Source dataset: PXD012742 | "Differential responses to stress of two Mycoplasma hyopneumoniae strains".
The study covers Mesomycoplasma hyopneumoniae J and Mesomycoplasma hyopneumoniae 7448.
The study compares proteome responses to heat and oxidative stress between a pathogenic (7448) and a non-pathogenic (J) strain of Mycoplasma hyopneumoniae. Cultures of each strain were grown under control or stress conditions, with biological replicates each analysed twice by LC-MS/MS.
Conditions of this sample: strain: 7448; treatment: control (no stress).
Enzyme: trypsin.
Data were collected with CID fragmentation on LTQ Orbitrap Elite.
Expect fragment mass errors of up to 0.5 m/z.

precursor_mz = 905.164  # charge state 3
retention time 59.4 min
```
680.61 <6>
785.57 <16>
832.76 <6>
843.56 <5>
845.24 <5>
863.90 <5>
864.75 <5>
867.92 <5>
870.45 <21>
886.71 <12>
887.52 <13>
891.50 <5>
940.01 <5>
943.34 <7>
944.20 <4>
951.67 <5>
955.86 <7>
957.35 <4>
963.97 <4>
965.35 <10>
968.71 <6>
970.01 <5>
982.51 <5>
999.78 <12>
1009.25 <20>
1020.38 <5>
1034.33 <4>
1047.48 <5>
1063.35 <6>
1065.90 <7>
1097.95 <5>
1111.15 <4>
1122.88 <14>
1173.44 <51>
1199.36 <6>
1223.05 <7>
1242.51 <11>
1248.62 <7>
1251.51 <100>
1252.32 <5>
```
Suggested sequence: IVGVTNLMDENEIKSALTPVLKELS (confidence 99%)
Mods: none
Calculated mass: 2712.4619 Da
Bond coverage: 10 of 24
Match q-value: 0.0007
Source protein: Putative PTS system enzyme IIB component (MHJ_0371, Q4A9W2)
Organism: Mesomycoplasma hyopneumoniae
Neutral mass: 2712.470 Da
Order taken from the database: I1-V2, G3-V4, M8-A16, P19-V20, L21-L24
Marked peaks:
```
680.61 <6> = ?
785.57 <16> = y7
832.76 <6> = ?
843.56 <5> = ?
845.24 <5> = ?
863.90 <5> = ?
864.75 <5> = ?
867.92 <5> = ?
870.45 <21> = b24³⁺
886.71 <12> = y8
887.52 <13> = ?
891.50 <5> = ?
940.01 <5> = ?
943.34 <7> = ?
944.20 <4> = ?
951.67 <5> = ?
955.86 <7> = ?
957.35 <4> = ?
963.97 <4> = ?
965.35 <10> = b18²⁺
968.71 <6> = ?
970.01 <5> = ?
982.51 <5> = ?
999.78 <12> = y9
1009.25 <20> = y18²⁺
1020.38 <5> = ?
1034.33 <4> = ?
1047.48 <5> = ?
1063.35 <6> = b20²⁺
1065.90 <7> = y19²⁺
1097.95 <5> = ?
1111.15 <4> = ?
1122.88 <14> = y20²⁺
1173.44 <51> = y21²⁺
1199.36 <6> = ?
1223.05 <7> = ?
1242.51 <11> = y23-H2O²⁺
1248.62 <7> = ?
1251.51 <100> = y23²⁺
1252.32 <5> = ?
```